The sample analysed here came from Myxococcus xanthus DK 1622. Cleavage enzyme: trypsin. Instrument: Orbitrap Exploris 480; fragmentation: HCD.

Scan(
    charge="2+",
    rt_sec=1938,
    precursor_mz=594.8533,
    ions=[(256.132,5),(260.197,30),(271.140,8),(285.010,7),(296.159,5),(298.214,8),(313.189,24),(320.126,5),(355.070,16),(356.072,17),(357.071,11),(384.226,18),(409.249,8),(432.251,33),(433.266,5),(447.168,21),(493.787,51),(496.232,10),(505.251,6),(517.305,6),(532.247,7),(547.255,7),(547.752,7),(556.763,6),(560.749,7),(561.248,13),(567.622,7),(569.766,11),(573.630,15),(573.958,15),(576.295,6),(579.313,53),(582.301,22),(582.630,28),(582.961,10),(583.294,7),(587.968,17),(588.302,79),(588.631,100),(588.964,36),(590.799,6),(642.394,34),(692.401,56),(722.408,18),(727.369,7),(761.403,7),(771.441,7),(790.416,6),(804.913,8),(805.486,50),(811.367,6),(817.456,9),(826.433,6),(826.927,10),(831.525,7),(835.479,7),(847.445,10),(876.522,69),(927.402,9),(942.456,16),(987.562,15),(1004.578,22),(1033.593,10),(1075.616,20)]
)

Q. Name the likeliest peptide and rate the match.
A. {"LAQALLFGDLK": "99%"}

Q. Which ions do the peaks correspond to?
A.
| m/z | ion |
|---|---|
| 260.20 | y2 |
| 432.25 | y4 |
| 579.31 | y5 |
| 692.40 | y6 |
| 805.49 | y7 |
| 876.52 | y8 |
| 1004.58 | y9 |
| 1075.62 | y10 |
| 313.19 | b3 |
| 384.23 | b4 |
| 987.56 | y9-NH3 |
| 493.79 | y9-H2O^2 |
| 296.16 | b3-NH3 |
| 271.14 | int. AQA |
| 298.21 | int. ALL |
| 320.13 | int. FGD |

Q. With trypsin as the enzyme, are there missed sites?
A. It has none.